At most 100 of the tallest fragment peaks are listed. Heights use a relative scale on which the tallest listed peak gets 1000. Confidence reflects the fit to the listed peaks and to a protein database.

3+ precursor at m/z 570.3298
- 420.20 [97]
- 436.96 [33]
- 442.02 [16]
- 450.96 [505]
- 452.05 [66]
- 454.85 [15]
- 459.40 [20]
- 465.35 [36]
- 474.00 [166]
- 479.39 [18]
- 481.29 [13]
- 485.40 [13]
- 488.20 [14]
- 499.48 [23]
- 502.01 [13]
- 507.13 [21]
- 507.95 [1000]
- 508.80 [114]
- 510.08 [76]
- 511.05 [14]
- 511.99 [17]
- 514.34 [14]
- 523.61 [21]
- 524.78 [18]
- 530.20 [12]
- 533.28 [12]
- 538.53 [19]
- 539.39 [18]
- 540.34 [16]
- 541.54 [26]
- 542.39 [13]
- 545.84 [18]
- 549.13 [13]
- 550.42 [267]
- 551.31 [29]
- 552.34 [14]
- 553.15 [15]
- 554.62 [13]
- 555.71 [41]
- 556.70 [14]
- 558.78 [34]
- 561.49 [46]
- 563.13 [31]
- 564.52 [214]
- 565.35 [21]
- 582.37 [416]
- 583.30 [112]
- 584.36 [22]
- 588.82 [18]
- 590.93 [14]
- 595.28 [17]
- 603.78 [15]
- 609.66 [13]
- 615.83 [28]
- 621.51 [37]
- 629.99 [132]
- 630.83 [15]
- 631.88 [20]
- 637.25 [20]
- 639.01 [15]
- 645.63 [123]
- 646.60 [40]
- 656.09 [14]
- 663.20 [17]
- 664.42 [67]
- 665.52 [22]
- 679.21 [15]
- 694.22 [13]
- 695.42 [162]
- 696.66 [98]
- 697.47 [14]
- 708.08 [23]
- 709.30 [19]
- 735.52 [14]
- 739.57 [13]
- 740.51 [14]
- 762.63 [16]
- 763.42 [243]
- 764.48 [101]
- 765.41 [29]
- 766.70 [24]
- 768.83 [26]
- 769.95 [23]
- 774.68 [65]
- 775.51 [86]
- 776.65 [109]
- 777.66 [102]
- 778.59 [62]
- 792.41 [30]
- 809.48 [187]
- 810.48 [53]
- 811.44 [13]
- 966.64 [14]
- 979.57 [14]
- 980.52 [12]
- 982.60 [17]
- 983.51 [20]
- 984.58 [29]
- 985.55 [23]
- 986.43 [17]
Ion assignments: 420.20 = b1, 450.96 = b5^2, 474.00 = y5^2, 507.95 = b6^2, 582.37 = y2, 583.30 = y2 13C, 629.99 = b8^2, 645.63 = y8^2, 664.42 = b3, 665.52 = b3 13C, 695.42 = y3, 763.42 = b4, 764.48 = b4 13C, 809.48 = y4, 810.48 = y4 13C
Possible identities:
* (+304.21)-DLMVHNIMK(+304.21) | 99%
Modifications: a TMTpro tag on the N-terminus and a TMTpro tag on K9
Calculated monoisotopic mass: 1707.9661 Da
Precursor error: +0.9 ppm
Explained intensity: 55%
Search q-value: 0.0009
Taxon: Homo sapiens
Residues the ladder does not order: L2-M3

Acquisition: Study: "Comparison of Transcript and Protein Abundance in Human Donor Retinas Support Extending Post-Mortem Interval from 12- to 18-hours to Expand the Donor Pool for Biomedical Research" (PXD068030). Taxon: Homo sapiens. Recorded for this sample: material: retina (macular punch inferior to fovea); mixed in multiplex: post-mortem interval 12 h and 18 h, 7 donors; fraction: high pH fraction 31% acetonitrile. The digestion used trypsin. Fragment spectra were generated by CID and measured on Orbitrap Eclipse. Low-resolution MS/MS; allow 0.5 m/z on fragment masses.